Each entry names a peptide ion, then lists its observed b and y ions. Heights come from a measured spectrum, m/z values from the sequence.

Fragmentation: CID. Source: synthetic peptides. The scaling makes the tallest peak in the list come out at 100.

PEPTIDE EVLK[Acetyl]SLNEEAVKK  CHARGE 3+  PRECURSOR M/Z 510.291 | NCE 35
229.118  1 (b2)
256.658  1 (b4++)
275.208  2 (y2)
342.202  3 (b3)
356.716  1 (b6++)
374.276  2 (y3)
409.224  16 (y7++)
445.313  3 (y4)
465.766  15 (y8++)
509.282  73 (y9++)
574.356  6 (y5)
594.335  100 (y10++)
650.877  67 (y11++)
703.398  6 (y6)
817.441  15 (y7)

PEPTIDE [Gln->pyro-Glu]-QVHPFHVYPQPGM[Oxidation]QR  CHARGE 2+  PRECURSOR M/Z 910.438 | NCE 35
303.178  1 (y2)
348.167  12 (b3)
445.219  2 (b4)
544.769  2 (b9++)
592.288  16 (b5)
604.287  21 (y5)
614.798  3 (y10++)
685.836  1 (b12++)
688.332  2 (y11++)
729.347  44 (b6)
732.346  4 (y6)
736.859  36 (y12++)
805.388  6 (y13++)
828.415  72 (b7)
829.398  99 (y7)
991.478  63 (b8)
992.462  100 (y8)
1088.531  2 (b9)
1091.530  26 (y9)
1216.590  29 (b10)
1228.589  21 (y10)
1375.658  3 (y11)
1472.710  15 (y12)
1517.699  1 (b13)
1645.758  2 (b14)

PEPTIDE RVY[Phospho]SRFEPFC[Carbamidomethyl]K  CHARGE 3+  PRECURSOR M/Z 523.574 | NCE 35
256.177  1 (b2)
276.136  2 (y4++)
307.143  15 (y2)
340.657  1 (y5++)
371.673  12 (b5++)
414.191  2 (y6++)
445.208  7 (b6++)
454.212  4 (y3)
492.242  2 (y7++)
499.206  3 (b3)
509.729  100 (b7++)
535.758  1 (y8++)
551.265  37 (y4)
558.255  25 (b8++)
586.238  1 (b4)
631.790  83 (b9++)
657.273  6 (y9++)
680.307  3 (y5)
706.807  10 (y10++)
711.805  89 (b10++)
742.340  1 (b5)
827.376  6 (y6)
889.408  1 (b6)
1018.451  5 (b7)

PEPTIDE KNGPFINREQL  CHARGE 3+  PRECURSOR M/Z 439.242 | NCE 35
132.102  3 (y1)
243.145  2 (b2)
260.160  2 (y2)
272.648  1 (b5++)
300.167  1 (b3)
329.190  13 (b6++)
330.177  5 (y5++)
386.719  10 (y6++)
389.203  4 (y3)
397.219  2 (b4)
464.262  9 (b8++)
508.780  2 (y8++)
528.783  14 (b9++)
537.291  4 (y9++)
544.288  17 (b5)
545.304  15 (y4)
592.812  100 (b10++)
594.312  16 (y10++)
657.372  4 (b6)
659.347  15 (y5)
772.431  1 (y6)

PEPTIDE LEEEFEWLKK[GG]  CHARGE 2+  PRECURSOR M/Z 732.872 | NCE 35
243.134  19 (b2)
261.156  43 (y1)
372.177  18 (b3)
389.251  73 (y2)
482.766  10 (y6++)
501.219  23 (b4)
502.335  63 (y3)
547.287  4 (y7++)
602.798  17 (b9++)
611.809  30 (y8++)
648.288  16 (b5)
676.330  100 (y9++)
688.414  99 (y4)
777.330  27 (b6)
817.457  70 (y5)
963.409  32 (b7)
964.525  74 (y6)
1076.494  60 (b8)
1093.568  26 (y7)
1204.589  16 (b9)
1222.610  34 (y8)
1351.653  1 (y9)

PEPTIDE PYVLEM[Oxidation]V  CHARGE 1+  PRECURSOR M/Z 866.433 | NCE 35
261.123  12 (b2)
265.122  8 (y2)
360.192  40 (b3)
394.164  11 (y3)
473.276  26 (b4)
507.248  31 (y4)
602.318  93 (b5)
606.317  25 (y5)
749.354  100 (b6)
769.380  2 (y6)

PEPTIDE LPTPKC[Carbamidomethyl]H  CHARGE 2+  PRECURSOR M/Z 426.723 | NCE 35
156.077  12 (y1)
211.144  15 (b2)
269.173  1 (b5++)
312.192  50 (b3)
316.107  6 (y2)
321.655  43 (y5++)
349.189  37 (b6++)
370.181  100 (y6++)
409.245  52 (b4)
444.202  4 (y3)
537.340  2 (b5)
541.255  69 (y4)
642.303  39 (y5)
697.370  5 (b6)
739.356  9 (y6)